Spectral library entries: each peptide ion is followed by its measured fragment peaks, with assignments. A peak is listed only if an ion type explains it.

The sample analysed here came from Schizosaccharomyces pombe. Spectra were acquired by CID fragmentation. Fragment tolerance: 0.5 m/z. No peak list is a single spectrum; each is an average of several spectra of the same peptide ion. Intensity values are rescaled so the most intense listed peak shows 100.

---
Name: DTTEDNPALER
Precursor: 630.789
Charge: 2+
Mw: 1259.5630
mz: [1044.50, 957.30, 943.50, 939.50, 814.50, 699.40, 621.60, 586.40, 585.30, 562.10, 522.90, 429.20, 417.30, 399.30, 304.20]
y: [15, 15, 23, 13, 67, 41, 100, 20, 48, 19, 41, 14, 15, 17, 17]
label: ["y9+", "b9+", "y8+", "b9-H2O+", "y7+", "y6+", "prec-H2O++", "y5+ 13C", "y5+", "b5+", "y9++", "b4-H2O+", "y3+", "y3-H2O+", "y2+"]
Conf.: 99%

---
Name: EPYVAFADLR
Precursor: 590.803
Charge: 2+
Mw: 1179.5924
mz: [893.40, 791.50, 693.30, 692.40, 690.20, 689.30, 622.40, 621.40, 581.90, 477.90, 474.30, 471.20, 403.30, 288.30]
y: [9, 11, 12, 100, 6, 35, 11, 88, 46, 20, 51, 48, 23, 22]
label: ["b8+", "y7+", "y6+ 13C", "y6+", "b6-H2O+ 13C", "b6-H2O+", "y5+ 13C", "y5+", "prec-H2O++", "y8++", "y4+", "b4-H2O+", "y3+", "y2+"]
Conf.: 99%